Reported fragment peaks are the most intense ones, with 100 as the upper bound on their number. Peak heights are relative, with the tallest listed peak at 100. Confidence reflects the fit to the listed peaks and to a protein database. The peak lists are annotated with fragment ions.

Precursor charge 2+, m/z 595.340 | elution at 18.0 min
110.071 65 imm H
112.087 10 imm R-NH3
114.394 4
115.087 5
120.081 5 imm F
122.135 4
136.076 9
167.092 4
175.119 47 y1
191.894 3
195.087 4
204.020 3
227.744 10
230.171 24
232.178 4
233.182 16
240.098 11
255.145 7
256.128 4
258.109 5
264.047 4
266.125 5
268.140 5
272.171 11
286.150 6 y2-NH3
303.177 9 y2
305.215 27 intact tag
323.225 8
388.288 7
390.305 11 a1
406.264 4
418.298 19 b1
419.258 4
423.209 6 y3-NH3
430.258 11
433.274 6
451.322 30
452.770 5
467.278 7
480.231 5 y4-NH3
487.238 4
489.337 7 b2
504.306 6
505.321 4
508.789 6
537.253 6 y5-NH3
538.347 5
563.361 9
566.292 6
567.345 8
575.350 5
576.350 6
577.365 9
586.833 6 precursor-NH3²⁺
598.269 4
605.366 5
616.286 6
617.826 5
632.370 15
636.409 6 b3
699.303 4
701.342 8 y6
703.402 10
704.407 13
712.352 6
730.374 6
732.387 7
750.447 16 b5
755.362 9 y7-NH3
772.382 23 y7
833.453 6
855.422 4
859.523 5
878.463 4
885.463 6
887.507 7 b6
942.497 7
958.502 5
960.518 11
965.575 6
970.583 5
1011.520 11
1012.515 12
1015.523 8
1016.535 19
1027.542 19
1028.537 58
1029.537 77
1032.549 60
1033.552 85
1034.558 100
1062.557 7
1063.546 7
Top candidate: (+304.21)-IAFGGHQR (very strong)
Formula: C47[13C]7H85N15[15N]2O13
Monoisotopic mass: 1188.6688 Da
Bond coverage: 6 of 7
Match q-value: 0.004
Protein: Structural maintenance of chromosomes protein 1A (SMC1A, Q14683)
Position in protein: 628-635
Measured neutral mass: 1188.665 Da
Order taken from the database: none

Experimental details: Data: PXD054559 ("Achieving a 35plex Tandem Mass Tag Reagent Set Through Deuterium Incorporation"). Species: Homo sapiens. Conditions of this sample: material: cells. The proteins underwent trypsin digestion. Ion dissociation was performed by HCD.